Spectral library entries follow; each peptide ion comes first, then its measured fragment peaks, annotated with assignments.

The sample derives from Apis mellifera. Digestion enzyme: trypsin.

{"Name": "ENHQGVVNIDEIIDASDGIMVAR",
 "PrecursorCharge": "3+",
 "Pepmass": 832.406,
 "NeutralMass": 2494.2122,
 "mz": [72.081, 86.097, 129.068, 130.098, 136.076, 140.086, 175.120, 183.156, 184.113, 207.112, 214.125, 229.128, 230.118, 245.085, 266.379, 282.162, 303.208, 310.208, 326.168, 330.155, 332.605, 340.179, 342.176, 343.172, 345.191, 381.155, 390.156, 439.211, 459.245, 461.233, 476.260, 504.714, 509.208, 549.303, 561.722, 604.273, 610.405, 610.803, 620.281, 646.368, 647.350, 657.317, 700.352, 707.384, 756.358, 761.386, 764.371, 765.396, 839.936, 848.426, 849.429, 861.383, 878.422, 919.466, 938.955, 945.398, 976.485, 1034.506, 1035.490, 1107.542, 1157.589, 1235.536, 1316.581, 1431.587],
 "RelativeIntensity": [45, 100, 25, 9, 25, 22, 31, 12, 8, 8, 9, 10, 11, 11, 10, 25, 9, 12, 12, 8, 10, 16, 16, 20, 13, 17, 11, 11, 11, 12, 32, 16, 11, 9, 8, 13, 10, 9, 9, 22, 11, 9, 8, 10, 13, 20, 23, 14, 17, 19, 22, 15, 17, 23, 16, 9, 16, 31, 15, 10, 12, 28, 11, 10],
 "assignment": ["imm(V)", "imm(L/I)", "", "", "", "", "y1+", "", "", "", "", "y2-NH3+", "y4-NH3++", "", "", "", "", "", "", "", "", "", "", "", "", "b3+", "", "", "y4-NH3+", "", "y4+", "", "b4+", "", "", "", "", "", "", "y6+", "", "", "", "", "", "y7+", "b7+", "", "", "y8+", "", "b8-NH3+", "b8+", "y9+", "", "b18-NH3++", "", "y10+", "", "", "", "b11+", "", ""]}
Posterior probability: 99%

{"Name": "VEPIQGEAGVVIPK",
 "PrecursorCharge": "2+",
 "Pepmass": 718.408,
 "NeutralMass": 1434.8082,
 "mz": [70.066, 72.081, 84.066, 86.099, 101.071, 102.057, 129.103, 136.081, 147.113, 183.151, 184.146, 201.124, 211.144, 226.153, 228.166, 229.120, 242.148, 244.167, 245.166, 256.158, 298.132, 315.132, 326.170, 339.202, 340.198, 357.249, 369.190, 411.252, 414.198, 426.168, 456.317, 482.255, 485.277, 490.281, 490.767, 499.279, 507.252, 513.266, 525.244, 527.282, 595.843, 596.305, 604.356, 612.408, 613.326, 623.317, 624.297, 626.350, 641.323, 653.321, 683.444, 724.403, 737.383, 752.390, 754.408, 812.482, 851.461, 869.506, 964.545, 979.556, 980.538, 997.567, 1110.638, 1207.702],
 "RelativeIntensity": [37, 22, 4, 18, 7, 7, 10, 3, 11, 87, 4, 30, 40, 17, 4, 27, 5, 100, 7, 4, 4, 6, 7, 35, 4, 19, 3, 3, 6, 4, 6, 3, 3, 10, 5, 3, 3, 10, 14, 3, 5, 7, 38, 7, 3, 3, 8, 8, 6, 6, 10, 5, 4, 15, 8, 5, 20, 30, 13, 4, 13, 34, 6, 12],
 "assignment": ["imm(P)", "imm(V)", "", "", "imm(Q)", "imm(E)", "y1-H2O+", "", "y1+", "PI-CO internal", "", "a2+", "PI internal", "y2-H2O+", "", "b2+", "IQ internal", "y2+", "y2+ isotope", "", "", "QGE internal", "b3+", "PIQ internal", "", "y3+", "", "", "", "", "y4+", "", "", "y10-H2O++", "y10-NH3++", "y10++", "", "", "", "", "y12-NH3++", "PIQGEA internal", "y12++", "y6+", "", "", "", "", "", "", "y7+", "", "", "", "", "y8+", "", "y9+", "", "y10-H2O+", "", "y10+", "y11+", "y12+"]}
Posterior probability: 99%

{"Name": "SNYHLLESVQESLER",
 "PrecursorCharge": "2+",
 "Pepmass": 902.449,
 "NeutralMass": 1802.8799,
 "mz": [70.062, 86.099, 87.100, 101.074, 104.056, 110.075, 115.050, 126.053, 136.078, 147.114, 166.060, 185.147, 202.087, 204.091, 213.087, 215.140, 231.103, 251.156, 258.145, 269.129, 303.179, 340.155, 341.143, 344.661, 364.233, 365.135, 383.231, 389.237, 404.211, 417.252, 535.201, 549.273, 568.285, 580.323, 599.212, 615.280, 626.822, 657.310, 720.367, 728.361, 734.378, 735.370, 761.372, 761.863, 796.776, 801.904, 821.904, 832.290, 850.440, 857.435, 899.897, 947.479, 990.771, 1024.466, 1031.420, 1064.517, 1076.527, 1077.514, 1079.499, 1162.586, 1189.604, 1302.713, 1303.724, 1358.156],
 "RelativeIntensity": [32, 48, 94, 59, 39, 25, 27, 38, 41, 39, 59, 72, 39, 45, 32, 77, 43, 40, 32, 29, 35, 27, 39, 29, 32, 60, 45, 45, 53, 30, 47, 30, 41, 31, 31, 45, 34, 31, 69, 41, 32, 32, 33, 28, 28, 34, 39, 31, 41, 38, 46, 49, 34, 58, 50, 43, 100, 55, 31, 37, 59, 42, 64, 34],
 "assignment": ["", "imm(L/I)", "", "imm(Q)", "", "", "", "", "imm(Y)", "", "", "", "b2+", "", "", "", "", "", "", "", "", "", "", "", "HLL internal", "b3+", "", "", "", "y3+", "", "", "", "", "", "b5+", "", "", "y12++", "b6+", "", "", "y6+", "", "", "y13++", "", "", "y14-NH3++", "b7+", "", "y8+", "", "", "", "", "y9+", "y9+ isotope", "", "", "y10+", "y11+", "y11+ isotope", ""]}
Posterior probability: 99%

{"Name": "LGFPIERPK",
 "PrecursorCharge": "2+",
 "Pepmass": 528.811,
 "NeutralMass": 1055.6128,
 "mz": [70.067, 86.096, 87.081, 101.106, 114.094, 120.080, 121.153, 127.087, 129.104, 131.093, 136.076, 141.104, 155.083, 156.084, 158.099, 159.073, 175.121, 181.102, 183.150, 201.129, 206.055, 216.122, 227.137, 234.098, 269.160, 274.147, 285.139, 286.146, 318.179, 346.688, 347.200, 370.226, 370.711, 398.250, 400.263, 415.158, 424.211, 430.193, 433.701, 443.768, 453.922, 466.283, 479.254, 496.287, 516.275, 521.239, 537.202, 538.245, 611.365, 620.332, 642.393, 651.364, 672.390, 692.366, 714.539, 722.420, 723.411, 739.444, 786.476, 805.442, 816.432, 883.355, 934.518, 943.539],
 "RelativeIntensity": [18, 15, 8, 3, 3, 100, 4, 12, 19, 3, 8, 4, 5, 3, 4, 3, 7, 3, 14, 5, 4, 3, 6, 4, 4, 4, 4, 4, 4, 6, 7, 33, 6, 5, 6, 4, 8, 4, 5, 3, 3, 5, 4, 6, 3, 5, 4, 3, 5, 3, 35, 5, 3, 8, 3, 4, 5, 34, 3, 4, 5, 3, 4, 4],
 "assignment": ["imm(P)", "imm(L/I)", "", "imm(K)", "", "imm(F)", "", "", "y1-H2O+", "", "", "", "", "", "", "", "", "", "", "", "", "", "y2-NH3+", "", "", "", "", "ER internal", "b3+", "", "", "y6++", "", "", "y3+", "", "", "", "", "y7++", "", "", "", "PIER internal", "", "", "", "", "", "", "y5+", "", "", "", "", "y6-NH3+", "", "y6+", "", "", "", "", "", "y8+"]}
Posterior probability: 99%

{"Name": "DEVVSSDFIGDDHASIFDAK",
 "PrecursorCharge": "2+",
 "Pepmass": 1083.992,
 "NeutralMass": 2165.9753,
 "mz": [72.081, 84.082, 129.101, 147.114, 187.108, 200.140, 201.124, 217.079, 218.150, 245.078, 316.165, 333.177, 344.144, 386.159, 389.171, 415.223, 437.167, 443.210, 447.227, 462.234, 480.245, 507.172, 512.240, 530.252, 536.238, 550.248, 588.773, 593.338, 612.268, 627.274, 680.372, 681.353, 714.284, 718.337, 732.290, 751.408, 819.867, 843.346, 862.904, 863.377, 888.453, 912.397, 912.927, 958.360, 961.961, 962.469, 968.456, 974.414, 1003.475, 1074.995, 1075.481, 1081.487, 1119.514, 1175.526, 1288.609, 1435.689, 1488.634, 1550.703, 1574.639, 1637.754, 1638.735, 1724.776, 1823.833, 1949.823],
 "RelativeIntensity": [9, 5, 11, 10, 6, 8, 8, 13, 39, 100, 5, 9, 93, 6, 10, 6, 6, 25, 6, 7, 20, 4, 4, 5, 12, 7, 4, 8, 5, 5, 18, 7, 5, 6, 12, 7, 7, 8, 14, 5, 15, 12, 7, 10, 5, 6, 6, 4, 9, 6, 6, 7, 5, 38, 12, 10, 4, 7, 4, 7, 5, 9, 7, 5],
 "assignment": ["imm(V)", "imm(K-NH3)", "y1-H2O+", "y1+", "VS internal", "y2-H2O+", "y2-NH3+", "a2+", "y2+", "b2+", "", "y3+", "b3+", "", "VSSD internal", "a4+", "SSDF internal", "b4+", "IFDA internal", "y4-H2O+", "y4+", "", "b5-H2O+", "b5+", "", "", "", "y5+", "", "", "y6+", "", "b7-H2O+", "y13++", "b7+", "y7+", "", "", "y16++", "", "y8+", "y17++", "", "", "y18++", "y18++ isotope", "", "b9-H2O+", "y9+", "parent-H2O++", "parent-NH3++", "", "", "y11+", "y12+", "y13+", "", "y14+", "b15+", "y15+", "y15+ isotope", "y16+", "y17+", "b18+"]}
Posterior probability: 99%